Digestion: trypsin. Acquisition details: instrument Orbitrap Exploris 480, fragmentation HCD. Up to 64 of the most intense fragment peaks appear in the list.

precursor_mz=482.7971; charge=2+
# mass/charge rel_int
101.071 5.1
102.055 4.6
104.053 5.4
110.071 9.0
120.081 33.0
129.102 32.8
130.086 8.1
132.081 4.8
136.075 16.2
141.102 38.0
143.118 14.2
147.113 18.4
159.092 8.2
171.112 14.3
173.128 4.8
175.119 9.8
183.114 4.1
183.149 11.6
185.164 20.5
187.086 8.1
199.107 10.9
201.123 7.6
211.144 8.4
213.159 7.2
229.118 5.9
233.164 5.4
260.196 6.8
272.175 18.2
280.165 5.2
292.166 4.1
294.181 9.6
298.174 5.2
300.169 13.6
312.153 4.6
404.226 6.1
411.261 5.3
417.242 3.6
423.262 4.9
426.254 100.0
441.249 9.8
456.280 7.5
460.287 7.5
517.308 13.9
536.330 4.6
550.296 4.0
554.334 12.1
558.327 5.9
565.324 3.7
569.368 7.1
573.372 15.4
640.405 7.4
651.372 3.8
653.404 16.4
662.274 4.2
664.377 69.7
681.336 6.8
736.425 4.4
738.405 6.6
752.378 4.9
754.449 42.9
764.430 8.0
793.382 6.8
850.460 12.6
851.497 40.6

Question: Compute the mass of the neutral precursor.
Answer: Subtract 1.00728 from the m/z and multiply the result by 2: 963.580 Da.

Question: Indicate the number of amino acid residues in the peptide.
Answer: A total of 8 residues.

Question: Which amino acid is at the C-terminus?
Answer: Lysine (K).

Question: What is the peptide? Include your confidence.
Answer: IPTVLFFK (firm, 99%)

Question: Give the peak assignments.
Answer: 147.11 = y1+, 294.18 = y2+, 441.25 = y3+, 554.33 = y4+, 653.40 = y5+, 754.45 = y6+, 851.50 = y7+, 426.25 = y7++, 211.14 = b2+, 411.26 = b4+, 129.10 = y1-H2O+, 130.09 = y1-NH3+, 183.15 = a2+, 280.17 = internal PTV-H2O, 298.17 = internal PTV, 558.33 = internal PTVLF, 120.08 = immonium F

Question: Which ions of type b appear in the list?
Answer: b2 and b4.

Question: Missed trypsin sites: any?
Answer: No missed cleavages.

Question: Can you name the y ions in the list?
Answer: y1, y2, y3, y4, y5, y6 and y7.